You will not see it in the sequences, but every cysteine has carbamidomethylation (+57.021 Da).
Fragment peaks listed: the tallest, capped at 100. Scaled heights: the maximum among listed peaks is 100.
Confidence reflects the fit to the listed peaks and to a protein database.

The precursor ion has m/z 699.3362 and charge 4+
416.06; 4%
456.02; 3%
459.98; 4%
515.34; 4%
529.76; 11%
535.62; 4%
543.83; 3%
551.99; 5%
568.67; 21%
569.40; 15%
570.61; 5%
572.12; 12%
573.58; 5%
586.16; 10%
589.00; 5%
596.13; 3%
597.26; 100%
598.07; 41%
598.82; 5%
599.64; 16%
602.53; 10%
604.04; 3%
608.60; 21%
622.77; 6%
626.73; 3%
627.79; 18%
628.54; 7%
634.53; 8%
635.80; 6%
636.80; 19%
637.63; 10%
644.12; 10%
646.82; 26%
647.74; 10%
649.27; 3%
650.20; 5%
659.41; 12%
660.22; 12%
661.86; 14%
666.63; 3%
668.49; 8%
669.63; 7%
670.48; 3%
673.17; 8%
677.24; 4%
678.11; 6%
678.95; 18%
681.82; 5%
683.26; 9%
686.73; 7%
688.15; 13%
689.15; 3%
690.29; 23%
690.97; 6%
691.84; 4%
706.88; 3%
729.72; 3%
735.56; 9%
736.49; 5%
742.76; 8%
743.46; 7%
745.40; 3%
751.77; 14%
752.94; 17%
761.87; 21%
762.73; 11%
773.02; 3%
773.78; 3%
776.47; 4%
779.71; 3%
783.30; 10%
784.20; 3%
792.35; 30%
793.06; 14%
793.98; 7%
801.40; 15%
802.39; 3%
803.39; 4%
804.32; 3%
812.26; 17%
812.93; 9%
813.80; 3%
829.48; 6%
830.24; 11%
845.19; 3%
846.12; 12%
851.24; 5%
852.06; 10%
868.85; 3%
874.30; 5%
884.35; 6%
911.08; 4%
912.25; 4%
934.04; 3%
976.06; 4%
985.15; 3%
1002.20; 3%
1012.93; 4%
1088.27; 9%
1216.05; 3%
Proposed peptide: LESGHEEEM[+15.9949]LTETVGPEHIAEVVSR
Estimated probability: 0.99
Monoisotopic mass: 2793.3127 Da; Bonds covered: 6 of 24; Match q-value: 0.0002; Stretches of unproven order: L1-M9, L10-T11, E12-T13, P16-I19, A20-R25
Peak assignments: 529.76 is b9(2+) | 597.26 is y11(2+) | 636.80 is b11(2+) | 646.82 is y12(2+) | 660.22 is y6 | 761.87 is y14(2+) | 792.35 is b14-H2O(2+) | 801.40 is b14(2+) | 812.26 is b22(3+) or y15(2+) | 830.24 is b15(2+)

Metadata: The digestion used trypsin. MS/MS fragmentation: CID. Low-resolution MS/MS; allow 0.5 m/z on fragment masses.